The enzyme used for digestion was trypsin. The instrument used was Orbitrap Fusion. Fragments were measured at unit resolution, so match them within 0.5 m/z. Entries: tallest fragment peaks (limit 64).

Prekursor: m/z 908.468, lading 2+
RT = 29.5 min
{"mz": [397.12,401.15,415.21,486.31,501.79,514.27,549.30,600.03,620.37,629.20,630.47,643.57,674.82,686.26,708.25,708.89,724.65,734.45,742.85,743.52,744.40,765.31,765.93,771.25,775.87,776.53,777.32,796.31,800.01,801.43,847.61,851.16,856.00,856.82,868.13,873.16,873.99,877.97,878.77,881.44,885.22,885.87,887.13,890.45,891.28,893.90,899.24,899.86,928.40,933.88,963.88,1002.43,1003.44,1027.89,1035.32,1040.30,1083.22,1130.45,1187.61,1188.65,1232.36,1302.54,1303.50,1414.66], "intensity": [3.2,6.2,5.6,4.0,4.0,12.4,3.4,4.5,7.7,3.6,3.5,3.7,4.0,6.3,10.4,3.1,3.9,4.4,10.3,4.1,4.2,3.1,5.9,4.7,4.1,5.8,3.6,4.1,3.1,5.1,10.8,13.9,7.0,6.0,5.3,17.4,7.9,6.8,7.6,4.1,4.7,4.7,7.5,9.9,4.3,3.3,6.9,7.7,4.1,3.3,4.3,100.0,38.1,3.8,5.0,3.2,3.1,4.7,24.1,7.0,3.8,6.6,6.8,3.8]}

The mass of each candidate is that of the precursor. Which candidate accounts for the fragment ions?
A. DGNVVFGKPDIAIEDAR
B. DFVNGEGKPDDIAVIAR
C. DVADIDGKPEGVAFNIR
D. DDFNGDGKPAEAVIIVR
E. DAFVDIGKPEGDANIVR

Option: C; peptide: DVADIDGKPEGVAFNIR. Count of matched b and y ions: 3 for A, 4 for B, 19 for C, 2 for D and 5 for E.

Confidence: very high
Interpreted peaks: b4+ at 401.15, a5+ at 486.31, y9++ at 501.79, b5+ at 514.27, y4+ at 549.30, y5+ at 620.37, b6+ at 629.20, b7+ at 686.26, y13++ or b14++ at 708.25, y14++ at 765.93, y7+ at 776.53, b8-H2O+ at 796.31, y15++ at 801.43, y16++ at 851.16, y9+ at 1002.43, y9+ isotope at 1003.44, y11+ at 1187.61, y11+ isotope at 1188.65, b14+ at 1414.66